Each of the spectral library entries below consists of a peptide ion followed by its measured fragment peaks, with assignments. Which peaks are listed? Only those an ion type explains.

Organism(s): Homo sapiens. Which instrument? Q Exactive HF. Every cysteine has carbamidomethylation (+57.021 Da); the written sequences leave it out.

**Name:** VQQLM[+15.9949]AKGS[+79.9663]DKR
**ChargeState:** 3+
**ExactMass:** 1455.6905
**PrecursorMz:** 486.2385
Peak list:
101.0715, Intensität 13 imm. Q
112.0874, Intensität 29 imm. R-NH3
157.1083, Intensität 12 y1-H2O
175.1189, Intensität 69 y1
211.1076, Intensität 16 b2-NH3
228.1344, Intensität 34 b2
303.2140, Intensität 100 y2
436.7214, Intensität 60 b8²⁺
445.7271, Intensität 26 y8-H3PO4²⁺
453.5855, Intensität 12 precursor-H3PO4³⁺
502.2710, Intensität 19 y9-H3PO4²⁺
544.2847, Intensität 18 y5-H3PO4
672.3790, Intensität 14 y6-H3PO4
743.4157, Intensität 16 y7-H3PO4
$$$$
Probability: 99%